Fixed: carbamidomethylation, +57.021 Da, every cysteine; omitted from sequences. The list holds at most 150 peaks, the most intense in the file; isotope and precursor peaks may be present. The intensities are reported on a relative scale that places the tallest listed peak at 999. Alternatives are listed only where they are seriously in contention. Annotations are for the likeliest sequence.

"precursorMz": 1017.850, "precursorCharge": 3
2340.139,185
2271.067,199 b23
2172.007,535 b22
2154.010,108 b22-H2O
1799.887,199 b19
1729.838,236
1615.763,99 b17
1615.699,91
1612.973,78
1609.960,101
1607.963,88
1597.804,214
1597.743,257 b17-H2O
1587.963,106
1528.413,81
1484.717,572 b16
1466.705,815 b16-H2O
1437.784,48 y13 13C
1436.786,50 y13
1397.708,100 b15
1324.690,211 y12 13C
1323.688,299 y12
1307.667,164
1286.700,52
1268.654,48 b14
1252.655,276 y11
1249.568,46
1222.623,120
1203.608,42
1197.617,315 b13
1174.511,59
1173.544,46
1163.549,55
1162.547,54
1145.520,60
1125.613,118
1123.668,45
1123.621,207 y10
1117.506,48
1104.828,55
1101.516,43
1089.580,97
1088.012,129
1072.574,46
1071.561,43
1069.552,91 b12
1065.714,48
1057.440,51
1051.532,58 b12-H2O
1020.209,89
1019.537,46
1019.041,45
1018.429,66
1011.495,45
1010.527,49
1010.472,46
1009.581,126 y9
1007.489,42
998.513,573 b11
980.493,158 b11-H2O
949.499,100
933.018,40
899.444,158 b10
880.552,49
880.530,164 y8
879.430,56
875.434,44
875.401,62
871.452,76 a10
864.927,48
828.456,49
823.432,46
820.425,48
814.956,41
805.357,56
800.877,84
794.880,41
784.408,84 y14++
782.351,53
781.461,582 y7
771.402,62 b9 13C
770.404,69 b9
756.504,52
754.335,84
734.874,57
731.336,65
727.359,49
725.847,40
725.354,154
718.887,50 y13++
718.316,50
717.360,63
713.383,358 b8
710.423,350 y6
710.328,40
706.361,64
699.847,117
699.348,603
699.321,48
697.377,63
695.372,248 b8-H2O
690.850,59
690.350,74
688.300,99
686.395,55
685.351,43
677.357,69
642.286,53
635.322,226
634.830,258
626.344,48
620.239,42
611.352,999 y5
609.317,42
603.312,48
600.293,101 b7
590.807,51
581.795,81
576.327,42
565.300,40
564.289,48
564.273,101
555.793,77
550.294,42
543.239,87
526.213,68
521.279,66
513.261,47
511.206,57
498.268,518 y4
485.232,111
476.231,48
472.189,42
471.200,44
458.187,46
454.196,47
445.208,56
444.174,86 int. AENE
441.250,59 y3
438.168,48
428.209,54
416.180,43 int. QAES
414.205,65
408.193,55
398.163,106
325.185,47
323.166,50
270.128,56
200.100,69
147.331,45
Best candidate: TGPAATTLGEVAQAESMIAENEVAVIGFFK (99%)
Modifications: none; Calculated monoisotopic mass: 3050.5271 Da; Intensity explained: 53%; Bonds covered: 21 of 29

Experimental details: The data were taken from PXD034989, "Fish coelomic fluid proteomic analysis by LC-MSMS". Cleavage enzyme: trypsin. Measurements were performed with timsTOF Pro as the instrument.